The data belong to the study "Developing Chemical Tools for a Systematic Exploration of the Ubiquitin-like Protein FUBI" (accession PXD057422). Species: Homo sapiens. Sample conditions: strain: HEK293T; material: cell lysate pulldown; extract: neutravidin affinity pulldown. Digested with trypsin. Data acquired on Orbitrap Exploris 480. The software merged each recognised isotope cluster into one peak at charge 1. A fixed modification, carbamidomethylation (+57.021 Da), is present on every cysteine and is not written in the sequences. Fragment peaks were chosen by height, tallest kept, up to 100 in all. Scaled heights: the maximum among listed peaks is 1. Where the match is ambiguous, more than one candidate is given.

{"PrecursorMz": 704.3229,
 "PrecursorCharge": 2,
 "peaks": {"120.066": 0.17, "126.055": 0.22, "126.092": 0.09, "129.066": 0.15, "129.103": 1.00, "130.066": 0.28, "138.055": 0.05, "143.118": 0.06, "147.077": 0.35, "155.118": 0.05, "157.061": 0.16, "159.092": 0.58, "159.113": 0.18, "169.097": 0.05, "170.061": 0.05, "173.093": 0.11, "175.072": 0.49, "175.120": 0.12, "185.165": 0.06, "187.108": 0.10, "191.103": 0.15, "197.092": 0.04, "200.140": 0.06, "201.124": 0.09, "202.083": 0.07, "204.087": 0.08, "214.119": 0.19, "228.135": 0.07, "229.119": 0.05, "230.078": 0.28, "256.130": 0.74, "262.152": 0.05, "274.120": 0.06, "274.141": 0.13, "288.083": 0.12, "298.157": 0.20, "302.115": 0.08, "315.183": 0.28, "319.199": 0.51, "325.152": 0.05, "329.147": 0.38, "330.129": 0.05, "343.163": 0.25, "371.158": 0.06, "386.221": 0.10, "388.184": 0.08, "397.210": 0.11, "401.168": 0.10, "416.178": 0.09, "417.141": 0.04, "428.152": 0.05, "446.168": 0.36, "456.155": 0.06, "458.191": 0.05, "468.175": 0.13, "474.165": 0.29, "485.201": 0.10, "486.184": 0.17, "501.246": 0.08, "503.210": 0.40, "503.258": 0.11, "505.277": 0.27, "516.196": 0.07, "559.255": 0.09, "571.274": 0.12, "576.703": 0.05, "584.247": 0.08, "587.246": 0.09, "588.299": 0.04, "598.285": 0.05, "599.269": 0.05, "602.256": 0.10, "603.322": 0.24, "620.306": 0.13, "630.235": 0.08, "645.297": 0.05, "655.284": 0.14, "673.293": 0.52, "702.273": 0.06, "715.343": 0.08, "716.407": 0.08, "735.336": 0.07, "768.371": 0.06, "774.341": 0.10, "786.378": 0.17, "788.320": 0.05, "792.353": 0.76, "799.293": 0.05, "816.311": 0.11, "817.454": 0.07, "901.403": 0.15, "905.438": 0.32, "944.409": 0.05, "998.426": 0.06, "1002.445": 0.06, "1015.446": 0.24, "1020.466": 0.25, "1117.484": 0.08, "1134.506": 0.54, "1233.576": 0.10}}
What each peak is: 120.066 -> y_1 +T, 191.103 -> y_2 +A, 319.199 -> y_3 +K, 505.277 -> y_4 +W, 620.306 -> y_5 +D, 735.336 -> y_6 +D, 792.353 -> y_7 +G, 905.438 -> y_8 +I, 1020.466 -> y_9 +D, 1134.506 -> y_10 +N, 1233.576 -> y_11 +V, 175.072 -> b_2 +SS, 274.141 -> b_3 +V, 388.184 -> b_4 +N, 503.210 -> b_5 +D, 173.093 -> y_2-18, 774.341 -> y_7-18, 1117.484 -> y_10-17, 157.061 -> b_2-18, 256.130 -> b_3-18, 371.158 -> b_4-17, 485.201 -> b_5-18, 486.184 -> b_5-17, 598.285 -> b_6-18, 599.269 -> b_6-17, 147.077 -> a_2, 159.113 -> int. SV-28, 169.097 -> int. SV-18, 187.108 -> int. SV, 200.140 -> int. KA, 201.124 -> int. DI-28, 202.083 -> int. ND-28, 214.119 -> int. VN, 229.119 -> int. DI, 230.078 -> int. ND, 274.120 -> int. DW-28, 288.083 -> int. GDD, 302.115 -> int. DW, 315.183 -> int. WK, 329.147 -> int. VND, 343.163 -> int. NDI, 386.221 -> int. WKA, 401.168 -> int. DIGD, 416.178 -> int. SVND, 417.141 -> int. DDW, 474.165 -> int. GDDW, 501.246 -> int. DWKA, 159.092 -> imm W
Plausible peptides:
- SSVNDIGDDWKAT (0.99)
Modified residues: none; Calculated monoisotopic mass: 1406.6314 Da; Precursor error: -0.1 ppm; Share of listed intensity explained: 60%; Precursor neutral mass: 1406.631 Da; Peptide ends: one end was not made by the enzyme; Order taken from the database: none